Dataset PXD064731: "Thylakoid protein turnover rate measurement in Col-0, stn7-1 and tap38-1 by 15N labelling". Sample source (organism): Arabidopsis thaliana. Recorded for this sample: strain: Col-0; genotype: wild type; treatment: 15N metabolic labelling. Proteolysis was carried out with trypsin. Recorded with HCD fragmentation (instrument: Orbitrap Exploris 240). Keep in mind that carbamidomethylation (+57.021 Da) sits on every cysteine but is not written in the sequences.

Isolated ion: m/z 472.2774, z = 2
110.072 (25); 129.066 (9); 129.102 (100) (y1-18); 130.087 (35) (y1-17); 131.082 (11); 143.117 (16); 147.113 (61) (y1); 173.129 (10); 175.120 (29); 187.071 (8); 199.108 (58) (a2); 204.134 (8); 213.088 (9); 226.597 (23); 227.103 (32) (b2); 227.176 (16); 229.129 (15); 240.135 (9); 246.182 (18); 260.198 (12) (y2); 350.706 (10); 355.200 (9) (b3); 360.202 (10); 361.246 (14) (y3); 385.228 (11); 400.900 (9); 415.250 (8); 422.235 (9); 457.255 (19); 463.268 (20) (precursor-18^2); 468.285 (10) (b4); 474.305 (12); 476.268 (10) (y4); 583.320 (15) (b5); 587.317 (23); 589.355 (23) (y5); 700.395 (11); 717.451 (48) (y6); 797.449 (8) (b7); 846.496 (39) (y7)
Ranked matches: {"PEKLDTLK": "almost certain"}
Molecular formula: C42H74N10O14; Calculated mass: 942.5386 Da; Intensity explained: 60%; Bond coverage: 7 of 7; Order taken from the database: none